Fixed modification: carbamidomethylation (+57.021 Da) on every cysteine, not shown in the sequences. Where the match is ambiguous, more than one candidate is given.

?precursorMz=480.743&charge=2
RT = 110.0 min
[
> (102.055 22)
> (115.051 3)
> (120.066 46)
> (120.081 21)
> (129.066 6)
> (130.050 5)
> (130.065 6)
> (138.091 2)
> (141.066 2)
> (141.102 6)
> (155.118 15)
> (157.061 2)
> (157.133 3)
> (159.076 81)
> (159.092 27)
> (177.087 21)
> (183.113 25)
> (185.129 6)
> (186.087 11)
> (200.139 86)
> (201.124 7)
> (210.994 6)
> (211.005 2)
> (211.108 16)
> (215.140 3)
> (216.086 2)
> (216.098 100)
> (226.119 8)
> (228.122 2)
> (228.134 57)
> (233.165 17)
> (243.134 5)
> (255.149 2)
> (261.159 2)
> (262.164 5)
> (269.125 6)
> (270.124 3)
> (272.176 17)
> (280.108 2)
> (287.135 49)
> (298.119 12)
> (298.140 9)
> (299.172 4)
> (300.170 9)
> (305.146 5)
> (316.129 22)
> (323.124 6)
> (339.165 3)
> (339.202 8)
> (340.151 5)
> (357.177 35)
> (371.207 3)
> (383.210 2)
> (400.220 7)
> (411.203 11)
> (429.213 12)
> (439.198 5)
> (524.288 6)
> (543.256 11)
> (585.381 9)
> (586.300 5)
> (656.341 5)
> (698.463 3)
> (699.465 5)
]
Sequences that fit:
1. NLEWIAGGT	99%
PTMs: none | Elemental formula: C43H65N11O14 | Calculated mass: 959.4712 Da | Matched intensity: 78% | Cleavages seen: 6 of 8 | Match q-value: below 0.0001 | From protein: Collagen alpha-2(VI) chain (COL6A2, P12110) | Location: 693-701 | Observed mass: 959.471 Da | Cleavage: one end was not made by the enzyme
Peak assignments: 102.055 y1-H2O; 115.051 int. GG; 120.066 y1; 129.066 int. AG; 157.133 int. IA-CO; 159.076 y2-H2O; 159.092 imm. W; 177.087 y2; 185.129 int. IA; 186.087 int. AGG; 200.139 a2; 211.108 b2-NH3; 215.140 int. LE-CO; 216.098 y3-H2O; 228.134 b2; 243.134 int. LE; 272.176 int. WI-CO; 287.135 y4-H2O; 298.119 int. EW-H2O; 299.172 int. IAGG; 300.170 int. WI; 305.146 y4; 316.129 int. EW; 339.165 b3-H2O; 340.151 b3-NH3; 357.177 b3; 371.207 int. WIA; 400.220 y5-H2O; 411.203 int. LEW-H2O; 429.213 int. LEW; 543.256 b4; 586.300 y6-H2O; 656.341 b5

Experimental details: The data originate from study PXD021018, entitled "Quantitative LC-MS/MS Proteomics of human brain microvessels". Sample: Homo sapiens. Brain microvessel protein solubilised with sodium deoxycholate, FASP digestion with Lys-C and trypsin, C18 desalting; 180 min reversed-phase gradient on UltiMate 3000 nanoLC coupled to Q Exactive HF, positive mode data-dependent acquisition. Sample conditions: material: brain microvessels; extract: tryptic peptides (FASP). Proteins were subjected to digestion with trypsin. How were the spectra acquired? On Q Exactive HF, using HCD.